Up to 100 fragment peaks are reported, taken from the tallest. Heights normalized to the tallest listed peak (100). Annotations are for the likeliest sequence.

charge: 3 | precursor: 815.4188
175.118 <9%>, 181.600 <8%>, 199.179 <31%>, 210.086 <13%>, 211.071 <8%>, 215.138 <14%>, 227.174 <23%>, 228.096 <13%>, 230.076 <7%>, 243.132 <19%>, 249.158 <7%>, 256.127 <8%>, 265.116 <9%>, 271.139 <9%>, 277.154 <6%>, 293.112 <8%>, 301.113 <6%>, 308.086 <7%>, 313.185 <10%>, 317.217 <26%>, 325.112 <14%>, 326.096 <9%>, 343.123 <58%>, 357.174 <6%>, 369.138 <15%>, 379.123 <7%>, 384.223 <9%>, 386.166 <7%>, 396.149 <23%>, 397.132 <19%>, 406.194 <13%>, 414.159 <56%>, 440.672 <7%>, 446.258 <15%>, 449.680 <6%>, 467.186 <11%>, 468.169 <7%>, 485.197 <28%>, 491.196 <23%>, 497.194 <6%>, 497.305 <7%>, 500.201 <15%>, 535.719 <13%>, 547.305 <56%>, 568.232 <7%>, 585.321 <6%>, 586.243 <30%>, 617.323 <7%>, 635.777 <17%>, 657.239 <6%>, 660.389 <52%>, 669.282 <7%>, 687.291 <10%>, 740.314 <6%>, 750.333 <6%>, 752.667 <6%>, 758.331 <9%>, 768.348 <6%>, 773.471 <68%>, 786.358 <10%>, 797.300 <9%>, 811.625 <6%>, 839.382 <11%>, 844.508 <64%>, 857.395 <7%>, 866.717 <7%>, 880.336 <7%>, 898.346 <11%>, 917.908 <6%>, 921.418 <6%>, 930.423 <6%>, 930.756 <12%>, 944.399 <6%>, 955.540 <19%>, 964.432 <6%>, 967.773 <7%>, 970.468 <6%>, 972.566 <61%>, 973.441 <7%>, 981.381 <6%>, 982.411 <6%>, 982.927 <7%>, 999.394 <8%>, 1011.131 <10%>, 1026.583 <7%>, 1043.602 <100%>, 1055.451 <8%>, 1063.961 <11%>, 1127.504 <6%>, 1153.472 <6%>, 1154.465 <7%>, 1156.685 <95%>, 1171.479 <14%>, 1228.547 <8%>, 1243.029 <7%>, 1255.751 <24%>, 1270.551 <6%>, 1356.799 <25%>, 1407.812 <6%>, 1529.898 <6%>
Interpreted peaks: y3+ (317.217), y4+ (446.258), y5+ (547.305), y6+ (660.389), y7+ (773.471), y8+ (844.508), y9+ (972.566), y10+ (1043.602), y11+ (1156.685), y12+ (1255.751), y13+ (1356.799), b2+ (228.096), b3+ (343.123), b4+ (414.159), b5+ (485.197), b7+ (657.239), y9-NH3+ (955.540), y10-NH3+ (1026.583), b2-H2O+ (210.086), b2-NH3+ (211.071), b3-H2O+ (325.112), b3-NH3+ (326.096), b4-H2O+ (396.149), b4-NH3+ (397.132), b5-H2O+ (467.186), b5-NH3+ (468.169), b9-H2O+ (797.300), b10-H2O+ (898.346), b11-H2O+ (999.394), b13-H2O+ (1171.479), b14-H2O+ (1270.551), a4+ (386.166), int(II-CO) (199.179), int(IT) (215.138), int(II) (227.174), int(ND) (230.076), int(AQA) (271.139), int(NDA) (301.113), int(LAQ) (313.185), int(LAQA) (384.223)
Call: [+42.0106]-ANDAAGDGTTTATVLAQAIITEGLK
ID confidence: 0.30
Other contenders: anything else (prob. 0.70)

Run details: Enzymatic digestion was performed using trypsin. These are HCD spectra acquired on Orbitrap Fusion Lumos.